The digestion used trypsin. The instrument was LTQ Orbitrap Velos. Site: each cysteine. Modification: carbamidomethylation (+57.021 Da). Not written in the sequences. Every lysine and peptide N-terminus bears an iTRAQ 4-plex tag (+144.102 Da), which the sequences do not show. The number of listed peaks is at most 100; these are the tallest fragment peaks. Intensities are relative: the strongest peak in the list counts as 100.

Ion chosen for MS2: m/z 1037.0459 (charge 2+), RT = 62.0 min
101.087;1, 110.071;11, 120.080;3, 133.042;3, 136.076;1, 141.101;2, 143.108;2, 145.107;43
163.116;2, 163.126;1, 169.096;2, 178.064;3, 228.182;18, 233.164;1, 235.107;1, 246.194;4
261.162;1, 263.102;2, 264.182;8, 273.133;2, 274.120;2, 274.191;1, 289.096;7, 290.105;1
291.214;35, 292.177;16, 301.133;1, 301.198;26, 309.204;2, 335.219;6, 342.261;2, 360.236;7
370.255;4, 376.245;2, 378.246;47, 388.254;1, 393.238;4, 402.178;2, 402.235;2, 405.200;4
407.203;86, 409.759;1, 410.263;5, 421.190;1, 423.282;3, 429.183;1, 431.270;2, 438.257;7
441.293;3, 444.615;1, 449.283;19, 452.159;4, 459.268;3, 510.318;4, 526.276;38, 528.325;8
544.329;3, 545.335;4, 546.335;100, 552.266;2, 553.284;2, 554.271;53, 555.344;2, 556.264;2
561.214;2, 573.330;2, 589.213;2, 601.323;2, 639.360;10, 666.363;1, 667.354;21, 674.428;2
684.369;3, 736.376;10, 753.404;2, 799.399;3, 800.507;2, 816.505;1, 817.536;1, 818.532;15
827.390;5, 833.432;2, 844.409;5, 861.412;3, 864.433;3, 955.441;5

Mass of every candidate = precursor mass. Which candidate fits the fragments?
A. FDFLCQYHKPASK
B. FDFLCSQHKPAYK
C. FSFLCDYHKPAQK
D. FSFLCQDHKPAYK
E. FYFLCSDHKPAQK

Candidate A: FDFLCQYHKPASK. Tally of matched b and y ions: 11 for A, 6 for B, 5 for C, 5 for D and 3 for E.

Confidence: 99%
Fragment matches: Imm-H = 110.07, Imm-F = 120.08, Imm-C(cam) = 133.04, Imm-Y = 136.08, internal PA-CO = 141.10, tag ion = 145.11, internal PA = 169.10, internal FL-CO = 233.16, internal DF-CO = 235.11, internal FL = 261.16, internal DF = 263.10, a1 = 264.18, internal YH-CO = 273.13, internal LC = 274.12, y1-NH3 = 274.19, internal CQ = 289.10, y1 = 291.21, b1 = 292.18, internal YH = 301.13, internal KP-CO = 342.26, y2-H2O = 360.24, internal KP = 370.26, y2 = 378.25, internal LCQ = 402.18, b2 = 407.20, internal HK = 410.26, internal FLC = 421.19, internal QYH = 429.18, y3-H2O = 431.27, internal KPA = 441.29, y3 = 449.28, internal CQY = 452.16, a3 = 526.28, y4-H2O = 528.33, y4 = 546.34, b3 = 554.27, internal YHK = 573.33, internal CQYH = 589.21, a4 = 639.36, b4 = 667.35, a5 = 799.40, y5 = 818.53, b5 = 827.39, b6 = 955.44